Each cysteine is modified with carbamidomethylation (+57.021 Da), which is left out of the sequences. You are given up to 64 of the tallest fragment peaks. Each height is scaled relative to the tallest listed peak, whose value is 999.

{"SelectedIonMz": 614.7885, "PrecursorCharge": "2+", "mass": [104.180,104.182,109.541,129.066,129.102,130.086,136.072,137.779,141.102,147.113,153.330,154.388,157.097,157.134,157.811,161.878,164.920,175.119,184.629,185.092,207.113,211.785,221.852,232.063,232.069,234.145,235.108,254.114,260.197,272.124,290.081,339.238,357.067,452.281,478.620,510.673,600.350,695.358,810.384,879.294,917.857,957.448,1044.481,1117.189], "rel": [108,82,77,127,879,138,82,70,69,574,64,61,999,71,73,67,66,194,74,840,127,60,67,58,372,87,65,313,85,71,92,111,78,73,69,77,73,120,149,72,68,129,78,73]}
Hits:
- SPSFDTSTATSK: 99%
PTMs: none | Formula: C51H81N13O22 | Calculated monoisotopic mass: 1227.5619 Da | Mass error: +0.4 ppm | Share of listed intensity explained: 63% | Protein: Protein dispatched homolog 2 (Disp2, Q8CIP5) | Taxon: Mus musculus | Precursor neutral mass: 1227.562 Da
Ions assigned:
y1 147.113
y2 234.145
y7 695.358
y8 810.384
y9 957.448
y10 1044.481
b2 185.092
b3 272.124
y1-H2O 129.102
y1-NH3 130.086
b3-H2O 254.114
a2 157.097
int SF-CO 207.113
int SF 235.108

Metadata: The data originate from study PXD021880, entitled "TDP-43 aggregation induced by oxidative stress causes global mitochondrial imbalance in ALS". Material from Mus musculus was analysed. Protein digestion was performed with trypsin. Source instrument: Q Exactive HF. Multiply charged fragments may be listed at their singly charged m/z, since the data were charge-deconvoluted.